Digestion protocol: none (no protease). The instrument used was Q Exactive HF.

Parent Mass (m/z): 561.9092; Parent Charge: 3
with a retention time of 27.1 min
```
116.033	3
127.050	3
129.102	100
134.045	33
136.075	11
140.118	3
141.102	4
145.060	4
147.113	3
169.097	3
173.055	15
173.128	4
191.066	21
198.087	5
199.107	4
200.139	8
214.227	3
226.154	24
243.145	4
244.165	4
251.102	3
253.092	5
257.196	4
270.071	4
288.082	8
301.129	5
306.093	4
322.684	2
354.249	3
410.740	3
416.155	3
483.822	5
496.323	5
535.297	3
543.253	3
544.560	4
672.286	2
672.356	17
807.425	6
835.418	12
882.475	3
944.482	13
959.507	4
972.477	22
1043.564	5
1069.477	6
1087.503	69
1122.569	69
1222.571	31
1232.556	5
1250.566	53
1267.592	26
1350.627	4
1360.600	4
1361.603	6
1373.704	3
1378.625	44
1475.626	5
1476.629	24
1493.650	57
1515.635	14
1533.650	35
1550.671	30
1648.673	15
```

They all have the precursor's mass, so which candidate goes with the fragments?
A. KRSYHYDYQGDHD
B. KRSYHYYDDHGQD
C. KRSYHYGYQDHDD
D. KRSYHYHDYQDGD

Candidate D. Number of matched b and y ions: 5 for A, 5 for B, 5 for C and 12 for D.

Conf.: high
Peak assignments: y1-18 116.033, y1 134.045, immonium Y 136.075, y2-18 173.055, y2 191.066, internal SY 251.102, internal HD 253.092, y3-18 288.082, internal YH 301.129, y3 306.093, internal YHD 416.155, b4 535.297, b5 672.356, a6 807.425, b6 835.418, a7 944.482, b7 972.477, b8 1087.503, a9 1222.571, b9-18 1232.556, b9 1250.566, a10 1350.627, b10-17 1361.603, b10 1378.625, b11-17 1476.629, b11 1493.650, b12-17 1533.650, b12 1550.671